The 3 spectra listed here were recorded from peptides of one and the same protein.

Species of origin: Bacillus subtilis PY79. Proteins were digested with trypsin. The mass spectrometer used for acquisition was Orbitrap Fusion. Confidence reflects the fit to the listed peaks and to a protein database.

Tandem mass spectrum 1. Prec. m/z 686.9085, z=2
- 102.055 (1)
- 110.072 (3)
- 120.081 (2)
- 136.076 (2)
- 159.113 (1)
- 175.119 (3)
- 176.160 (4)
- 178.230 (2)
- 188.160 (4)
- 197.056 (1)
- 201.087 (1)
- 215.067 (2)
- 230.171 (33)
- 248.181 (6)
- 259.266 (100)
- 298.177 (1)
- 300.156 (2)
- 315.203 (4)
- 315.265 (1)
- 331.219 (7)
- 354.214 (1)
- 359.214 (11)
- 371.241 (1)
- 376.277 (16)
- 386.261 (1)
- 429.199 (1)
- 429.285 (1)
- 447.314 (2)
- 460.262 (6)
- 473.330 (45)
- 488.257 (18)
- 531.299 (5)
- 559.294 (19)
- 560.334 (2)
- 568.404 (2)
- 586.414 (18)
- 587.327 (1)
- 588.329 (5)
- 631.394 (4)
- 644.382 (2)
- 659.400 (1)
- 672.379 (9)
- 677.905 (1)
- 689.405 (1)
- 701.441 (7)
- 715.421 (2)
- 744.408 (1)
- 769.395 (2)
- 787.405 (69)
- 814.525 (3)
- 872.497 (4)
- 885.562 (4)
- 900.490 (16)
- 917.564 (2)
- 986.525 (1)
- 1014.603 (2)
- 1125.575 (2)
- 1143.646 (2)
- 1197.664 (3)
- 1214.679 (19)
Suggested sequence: (+229.16)-EEAIDLPK(+229.16) [near certain, 99%]
Ions assigned:
- imm E, 102.055
- int(EA), 201.087
- intact tag, 230.171
- int(AID), 300.156
- a1+, 331.219
- b1+, 359.214
- y1+, 376.277
- int(EAID), 429.199
- a2+, 460.262
- y2+, 473.330
- b2+, 488.257
- a3+, 531.299
- b3+, 559.294
- y3-H2O+, 568.404
- y3+, 586.414
- a4+, 644.382
- b4+, 672.379
- p-H2O++, 677.905
- y4+, 701.441
- b5-H2O+, 769.395
- b5+, 787.405
- y5+, 814.525
- a6+, 872.497
- y6+, 885.562
- b6+, 900.490
- y7+, 1014.603

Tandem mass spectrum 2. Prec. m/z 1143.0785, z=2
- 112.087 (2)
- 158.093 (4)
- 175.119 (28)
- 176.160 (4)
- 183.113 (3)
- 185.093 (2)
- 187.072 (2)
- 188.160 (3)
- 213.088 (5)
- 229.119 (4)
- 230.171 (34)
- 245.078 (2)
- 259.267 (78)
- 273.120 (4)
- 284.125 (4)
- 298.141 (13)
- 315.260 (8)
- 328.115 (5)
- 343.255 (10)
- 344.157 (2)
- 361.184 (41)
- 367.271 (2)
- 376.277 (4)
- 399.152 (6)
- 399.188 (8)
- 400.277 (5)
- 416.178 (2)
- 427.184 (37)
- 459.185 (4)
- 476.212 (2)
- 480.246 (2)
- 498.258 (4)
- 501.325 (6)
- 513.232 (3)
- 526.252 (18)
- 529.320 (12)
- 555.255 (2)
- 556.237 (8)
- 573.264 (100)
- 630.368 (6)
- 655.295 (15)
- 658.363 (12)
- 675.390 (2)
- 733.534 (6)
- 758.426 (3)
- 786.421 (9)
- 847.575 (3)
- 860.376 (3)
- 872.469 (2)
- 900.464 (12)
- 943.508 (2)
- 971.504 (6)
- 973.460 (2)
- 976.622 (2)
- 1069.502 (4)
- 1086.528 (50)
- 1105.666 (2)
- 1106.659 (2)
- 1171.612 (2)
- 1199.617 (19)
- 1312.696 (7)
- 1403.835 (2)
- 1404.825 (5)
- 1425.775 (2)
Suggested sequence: (+229.16)-LGEEQNADILIATDPDADR [near certain, 99%]
Ions assigned:
- imm R-NH3, 112.087
- y1-NH3+, 158.093
- y1+, 175.119
- int(DP-CO), 185.093
- int(GE), 187.072
- int(DP), 213.088
- int(DI), 229.119
- intact tag, 230.171
- y2-NH3+, 273.120
- int(PDA), 284.125
- a1+, 315.260
- int(DPD), 328.115
- b1+, 343.255
- y3-NH3+, 344.157
- y3+, 361.184
- int(DPDA), 399.152
- b2+, 400.277
- y4-NH3+, 459.185
- y4+, 476.212
- a3+, 501.325
- b3+, 529.320
- y5-H2O+, 555.255
- y5-NH3+, 556.237
- y5+, 573.264
- a4+, 630.368
- b4+, 658.363
- a5+, 758.426
- b5+, 786.421
- y8+, 860.376
- a6+, 872.469
- b6+, 900.464
- a7+, 943.508
- b7+, 971.504
- y9+, 973.460
- b8-NH3+, 1069.502
- b8+, 1086.528
- a9+, 1171.612
- b9+, 1199.617
- b10+, 1312.696
- b11+, 1425.775

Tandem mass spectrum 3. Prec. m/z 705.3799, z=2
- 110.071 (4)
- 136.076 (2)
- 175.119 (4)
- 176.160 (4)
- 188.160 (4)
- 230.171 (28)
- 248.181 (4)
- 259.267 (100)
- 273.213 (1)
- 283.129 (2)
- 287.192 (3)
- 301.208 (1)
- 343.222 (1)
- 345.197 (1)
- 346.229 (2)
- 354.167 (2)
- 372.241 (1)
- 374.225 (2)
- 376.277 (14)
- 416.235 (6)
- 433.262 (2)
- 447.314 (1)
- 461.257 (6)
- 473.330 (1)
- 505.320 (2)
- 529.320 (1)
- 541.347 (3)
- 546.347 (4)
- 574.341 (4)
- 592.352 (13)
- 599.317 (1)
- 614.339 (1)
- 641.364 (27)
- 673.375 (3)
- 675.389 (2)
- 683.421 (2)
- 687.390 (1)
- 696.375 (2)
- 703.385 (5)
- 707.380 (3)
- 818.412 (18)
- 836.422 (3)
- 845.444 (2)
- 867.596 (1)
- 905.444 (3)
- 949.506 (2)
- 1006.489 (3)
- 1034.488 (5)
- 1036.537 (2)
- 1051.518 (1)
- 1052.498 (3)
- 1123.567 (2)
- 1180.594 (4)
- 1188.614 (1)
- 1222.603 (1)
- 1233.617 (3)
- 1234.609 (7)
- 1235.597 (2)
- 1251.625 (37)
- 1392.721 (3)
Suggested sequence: (+229.16)-GSSLEDSEK(+229.16) [near certain, 99%]
Ions assigned:
- intact tag, 230.171
- b1+, 287.192
- a2+, 346.229
- b2+, 374.225
- y1+, 376.277
- a3+, 433.262
- b3+, 461.257
- y2+, 505.320
- a4+, 546.347
- b4+, 574.341
- y3+, 592.352
- a5+, 675.389
- p-H2O++, 696.375
- b5+, 703.385
- y4+, 707.380
- b6+, 818.412
- y5+, 836.422
- b7+, 905.444
- y6+, 949.506
- a8+, 1006.489
- b8+, 1034.488
- y7+, 1036.537
- y8+, 1123.567

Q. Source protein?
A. Phosphoglucomutase (pgcA, P18159).

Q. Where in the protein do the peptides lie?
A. LGEEQNADILIATDPDADR (290-308), EEAIDLPK (511-518), GSSLEDSEK (551-559).

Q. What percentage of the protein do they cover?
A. 36 of the 581 residues, or 6%.